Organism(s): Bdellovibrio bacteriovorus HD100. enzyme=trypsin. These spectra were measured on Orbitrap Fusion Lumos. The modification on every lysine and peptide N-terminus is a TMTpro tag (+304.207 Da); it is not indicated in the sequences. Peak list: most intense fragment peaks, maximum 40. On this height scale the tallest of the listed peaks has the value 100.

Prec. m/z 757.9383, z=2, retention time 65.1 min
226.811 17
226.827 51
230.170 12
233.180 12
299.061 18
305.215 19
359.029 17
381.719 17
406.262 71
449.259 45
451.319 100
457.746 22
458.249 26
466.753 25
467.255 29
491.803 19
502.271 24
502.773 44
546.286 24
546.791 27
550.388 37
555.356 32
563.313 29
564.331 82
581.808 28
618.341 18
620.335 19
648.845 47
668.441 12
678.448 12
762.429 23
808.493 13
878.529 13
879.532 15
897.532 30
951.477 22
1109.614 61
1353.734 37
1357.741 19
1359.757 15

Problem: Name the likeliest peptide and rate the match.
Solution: TPDGFEIK, probability 0.95

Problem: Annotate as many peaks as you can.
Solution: 451.319 [y1]; 406.262 [b1]; 1109.614 [y7]; 897.532 [y5]; 951.477 [b6]; 305.215 [cleaved tag]; 618.341 [b3]; 879.532 [y5-H2O]

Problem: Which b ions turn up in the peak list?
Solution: b1, b3 and b6.

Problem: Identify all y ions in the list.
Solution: y1, y5 and y7.

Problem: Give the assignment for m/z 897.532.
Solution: The peak at m/z 897.532 is y5: the last 5 residues (GFEIK), charge 1+.